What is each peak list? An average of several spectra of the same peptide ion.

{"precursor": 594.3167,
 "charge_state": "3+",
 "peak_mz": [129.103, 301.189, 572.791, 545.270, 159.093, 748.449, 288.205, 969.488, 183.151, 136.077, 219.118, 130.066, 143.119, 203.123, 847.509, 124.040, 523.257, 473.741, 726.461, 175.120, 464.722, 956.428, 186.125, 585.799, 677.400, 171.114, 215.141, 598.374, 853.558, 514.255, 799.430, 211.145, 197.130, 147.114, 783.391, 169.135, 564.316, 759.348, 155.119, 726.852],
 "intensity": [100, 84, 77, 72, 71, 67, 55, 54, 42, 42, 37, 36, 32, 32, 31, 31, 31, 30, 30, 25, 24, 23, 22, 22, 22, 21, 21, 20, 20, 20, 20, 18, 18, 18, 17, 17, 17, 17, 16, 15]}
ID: GKGNVEYWVALIQPGK with a sodium ion in place of a proton (+21.982 Da); the site is not settled
ID confidence: probable
Species: Escherichia coli
Labelled peaks: y1 at 147.114, y3 at 301.189, y7 at 726.461, b2 at 186.125, b8 at 956.428, y1-H2O at 129.103, immonium Y at 136.077, immonium W at 159.093

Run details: Taxonomy: Escherichia coli. The fragmentation method was HCD.